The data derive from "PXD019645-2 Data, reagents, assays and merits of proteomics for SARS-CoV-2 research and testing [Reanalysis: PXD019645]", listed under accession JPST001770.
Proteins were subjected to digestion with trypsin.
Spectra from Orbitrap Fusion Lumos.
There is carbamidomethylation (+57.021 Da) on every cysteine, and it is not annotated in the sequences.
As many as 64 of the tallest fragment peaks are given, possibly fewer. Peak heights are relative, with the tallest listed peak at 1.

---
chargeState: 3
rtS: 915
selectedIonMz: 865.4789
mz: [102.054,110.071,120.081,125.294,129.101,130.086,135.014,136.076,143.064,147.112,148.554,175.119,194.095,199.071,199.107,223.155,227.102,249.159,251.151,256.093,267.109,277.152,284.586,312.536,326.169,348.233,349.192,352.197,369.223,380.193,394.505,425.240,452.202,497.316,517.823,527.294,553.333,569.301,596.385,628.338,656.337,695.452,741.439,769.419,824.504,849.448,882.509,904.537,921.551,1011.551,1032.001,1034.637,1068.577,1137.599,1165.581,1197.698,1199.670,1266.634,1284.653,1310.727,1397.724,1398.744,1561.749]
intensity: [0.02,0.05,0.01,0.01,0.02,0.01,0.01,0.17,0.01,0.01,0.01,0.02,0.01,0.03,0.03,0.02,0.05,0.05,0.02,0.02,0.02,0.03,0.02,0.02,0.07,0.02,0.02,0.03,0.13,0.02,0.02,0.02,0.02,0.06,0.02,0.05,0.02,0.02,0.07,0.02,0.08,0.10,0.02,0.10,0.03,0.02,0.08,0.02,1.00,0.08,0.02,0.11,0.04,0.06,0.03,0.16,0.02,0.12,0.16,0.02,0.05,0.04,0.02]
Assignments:
  175.119 y1
  369.223 y3
  497.316 y4
  249.159 y4^2
  596.385 y5
  695.452 y6
  348.233 y6^2
  824.504 y7
  921.551 y8
  1034.637 y9
  517.823 y9^2
  1197.698 y10
  277.152 b2
  527.294 b4
  656.337 b5
  769.419 b6
  882.509 b7
  1011.551 b8
  1068.577 b9
  1284.653 b11
  1397.724 b12
  352.197 y3-NH3
  904.537 y8-NH3
  1137.599 b10-H2O
  569.301 b10-H2O^2
  1266.634 b11-H2O
  199.107 internal-PE-CO
  223.155 internal-LH-CO
  227.102 internal-PE
  251.151 internal-LH
  267.109 internal-HE
  326.169 internal-PEV
  380.193 internal-LHE
  425.240 internal-PEVV
  553.333 internal-PEVVK
  102.054 Imm-E
  110.071 Imm-H
  136.076 Imm-Y
Peptide: LYLHELLEGSEIYLPEVVKPPR
Reliability: confident
Mods: none | Elemental formula: C122H192N28O34 | Theoretical neutral mass: 2593.4156 Da | Matched intensity: 88% | Backbone bonds with an ion: 17 of 21 | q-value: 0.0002 | Observed mass: 2593.415 Da | Order not fixed by the main ion series: L1-Y2, L3-H4, S10-E11